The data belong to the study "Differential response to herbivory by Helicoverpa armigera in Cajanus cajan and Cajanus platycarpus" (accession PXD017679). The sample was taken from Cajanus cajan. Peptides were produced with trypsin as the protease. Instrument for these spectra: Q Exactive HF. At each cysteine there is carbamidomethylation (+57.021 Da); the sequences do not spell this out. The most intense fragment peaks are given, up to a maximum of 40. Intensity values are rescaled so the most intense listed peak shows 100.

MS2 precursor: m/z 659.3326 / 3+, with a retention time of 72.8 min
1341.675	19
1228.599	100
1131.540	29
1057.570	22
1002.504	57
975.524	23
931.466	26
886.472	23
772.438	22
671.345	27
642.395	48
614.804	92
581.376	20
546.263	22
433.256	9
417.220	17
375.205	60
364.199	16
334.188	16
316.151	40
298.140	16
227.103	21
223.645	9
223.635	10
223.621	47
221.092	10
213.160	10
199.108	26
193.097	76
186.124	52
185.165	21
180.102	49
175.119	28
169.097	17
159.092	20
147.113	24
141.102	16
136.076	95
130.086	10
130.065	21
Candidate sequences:
* GYSDLVLPEACEPLKER [0.99]
Modified residues: only the fixed ones
Molecular formula: C86H138N22O29S
Error: +2.0 ppm
Bonds covered: 8 of 16
Source protein: Polygalacturonase (KK1_010990, A0A151TXH5)
Protein's organism: Cajanus cajan
Observed mass: 1974.976 Da
Annotation: 136.076 -> imm. Y | 175.119 -> y1 | 185.165 -> internal LV-CO | 193.097 -> a2 | 199.108 -> internal PE-CO | 213.160 -> internal LV | 221.092 -> b2 | 227.103 -> internal PE | 298.140 -> internal PEA | 316.151 -> internal SDL | 614.804 -> y10^2 | 642.395 -> y5 | 671.345 -> y11^2 | 931.466 -> y7 | 1002.504 -> y8 | 1131.540 -> y9 | 1228.599 -> y10 | 1341.675 -> y11